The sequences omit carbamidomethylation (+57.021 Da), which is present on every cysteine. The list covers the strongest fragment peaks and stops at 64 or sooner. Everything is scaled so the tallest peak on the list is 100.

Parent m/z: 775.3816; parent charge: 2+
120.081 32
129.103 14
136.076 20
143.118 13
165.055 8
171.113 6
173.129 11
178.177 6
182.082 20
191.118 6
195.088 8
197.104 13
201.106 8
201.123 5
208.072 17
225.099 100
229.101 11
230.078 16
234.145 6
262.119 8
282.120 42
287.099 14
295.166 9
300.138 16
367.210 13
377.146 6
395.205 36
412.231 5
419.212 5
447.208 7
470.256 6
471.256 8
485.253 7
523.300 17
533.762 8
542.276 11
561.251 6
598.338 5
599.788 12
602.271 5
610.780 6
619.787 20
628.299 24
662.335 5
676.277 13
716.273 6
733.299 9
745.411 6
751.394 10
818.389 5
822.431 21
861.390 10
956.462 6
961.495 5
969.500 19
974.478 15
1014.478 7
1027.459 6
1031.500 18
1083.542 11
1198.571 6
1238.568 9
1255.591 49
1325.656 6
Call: SHGLKPMAFNDGIY
Confidence: 99%
Modified residues: none | Molecular formula: C70H104N18O20S | Monoisotopic mass: 1548.7395 Da | Mass error: +5.9 ppm | Explained intensity: 76% | Residues the ladder does not order: S1-H2, P6-M7
Peaks accounted for:
182.082,y1
295.166,y2
1027.459,y9
1325.656,y12
225.099,b2
282.120,b3
395.205,b4
523.300,b5
751.394,b7
822.431,b8
969.500,b9
485.253,b9 2+
1083.542,b10
542.276,b10 2+
1198.571,b11
599.788,b11 2+
1255.591,b12
628.299,b12 2+
533.762,b10-NH3 2+
1238.568,b12-NH3
619.787,b12-NH3 2+
197.104,a2
367.210,a4
143.118,internal GL-CO
171.113,internal GL
195.088,internal HG
201.106,internal PM-CO
229.101,internal PM
230.078,internal ND
262.119,internal FN
287.099,internal NDG
300.138,internal PMA
377.146,internal FND
447.208,internal PMAF
561.251,internal PMAFN
676.277,internal PMAFND
120.081,immonium F
136.076,immonium Y

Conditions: Enzyme: trypsin. The instrument was Orbitrap Fusion Lumos, and the fragmentation method was HCD.